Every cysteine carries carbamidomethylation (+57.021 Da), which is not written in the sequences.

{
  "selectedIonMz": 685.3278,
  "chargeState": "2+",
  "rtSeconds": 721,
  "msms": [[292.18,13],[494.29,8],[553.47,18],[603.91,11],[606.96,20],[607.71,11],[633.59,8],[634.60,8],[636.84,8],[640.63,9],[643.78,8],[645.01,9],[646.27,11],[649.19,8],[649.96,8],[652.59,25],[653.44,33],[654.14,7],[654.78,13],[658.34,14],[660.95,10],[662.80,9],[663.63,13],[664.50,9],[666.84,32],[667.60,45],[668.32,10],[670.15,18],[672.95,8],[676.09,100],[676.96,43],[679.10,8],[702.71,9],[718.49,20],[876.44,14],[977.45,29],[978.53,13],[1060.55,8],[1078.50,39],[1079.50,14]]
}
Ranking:
1. YKTTGTPEESEK - 0.90
Mods: none; Formula: C58H92N14O24; Calculated monoisotopic mass: 1368.6409 Da; Mass error: +0.1 ppm; Share of listed intensity explained: 37%; Bonds covered: 4 of 11; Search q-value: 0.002; Precursor neutral mass: 1368.641 Da; Order not shown by the fragments: Y1-K2, G5-T6, P7-K12
Explained peaks: 718.49 y6; 876.44 y8; 977.45 y9; 1078.50 y10; 292.18 b2; 494.29 b4; 1060.55 y10-H2O; 676.09 precursor-H2O^2; 978.53 y9 iso1; 1079.50 y10 iso1

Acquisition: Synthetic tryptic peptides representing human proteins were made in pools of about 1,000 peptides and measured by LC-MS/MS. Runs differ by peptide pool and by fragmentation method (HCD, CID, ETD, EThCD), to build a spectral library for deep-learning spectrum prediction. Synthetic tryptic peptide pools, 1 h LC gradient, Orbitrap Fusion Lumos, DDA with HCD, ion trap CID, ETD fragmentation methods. Peptides were fragmented with CID. Fragment m/z values are accurate only to about 0.5. The sample consists of synthetic peptides.